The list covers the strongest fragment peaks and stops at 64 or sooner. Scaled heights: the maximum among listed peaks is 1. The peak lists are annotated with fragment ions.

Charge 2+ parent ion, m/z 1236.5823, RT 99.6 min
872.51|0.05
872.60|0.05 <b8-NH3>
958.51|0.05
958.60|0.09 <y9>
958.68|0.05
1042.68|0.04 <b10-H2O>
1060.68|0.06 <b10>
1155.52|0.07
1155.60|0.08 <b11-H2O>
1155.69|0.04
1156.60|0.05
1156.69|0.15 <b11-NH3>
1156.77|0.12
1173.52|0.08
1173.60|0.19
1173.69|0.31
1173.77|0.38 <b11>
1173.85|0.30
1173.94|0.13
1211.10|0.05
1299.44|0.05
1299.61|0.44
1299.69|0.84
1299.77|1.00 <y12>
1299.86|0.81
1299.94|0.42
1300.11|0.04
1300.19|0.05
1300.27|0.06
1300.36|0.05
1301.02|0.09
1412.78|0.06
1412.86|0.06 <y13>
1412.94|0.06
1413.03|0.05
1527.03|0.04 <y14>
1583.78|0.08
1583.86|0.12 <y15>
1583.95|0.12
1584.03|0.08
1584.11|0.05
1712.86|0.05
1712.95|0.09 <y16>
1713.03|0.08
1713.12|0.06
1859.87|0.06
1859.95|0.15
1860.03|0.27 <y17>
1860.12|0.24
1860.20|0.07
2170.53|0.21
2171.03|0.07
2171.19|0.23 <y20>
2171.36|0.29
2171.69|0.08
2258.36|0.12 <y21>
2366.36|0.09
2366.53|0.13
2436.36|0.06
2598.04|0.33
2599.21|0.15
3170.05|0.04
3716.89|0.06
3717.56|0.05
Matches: {"DVSPTIFEGNIPDEWDGLDAGPK": 0.90}
Modified residues: none
Molecular formula: C110H162N26O39
Precursor error: +0.3 ppm
Explained intensity: 28%
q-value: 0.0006
Protein match: Phosphoglycerate kinase (pgk, P62415)
Precursor neutral mass: 2471.150 Da

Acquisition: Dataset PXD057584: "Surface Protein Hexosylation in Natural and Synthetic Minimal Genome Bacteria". Species listed for the study: Mycoplasmoides genitalium G37 and Mycoplasma mycoides subsp. capri str. GM12. Sample conditions: strain: JCVI-Syn3A; material: membrane-enriched cell fraction; genotype: synthetic minimal genome; medium: SP4 medium with 3 mg/mL maltose; time: stationary phase; extract: trypsin/Lys-C digest, C18 cleanup. Digestion of the proteins employed trypsin. Acquisition instrument: LTQ Orbitrap Velos Pro. Low-resolution MS/MS; allow 0.5 m/z on fragment masses.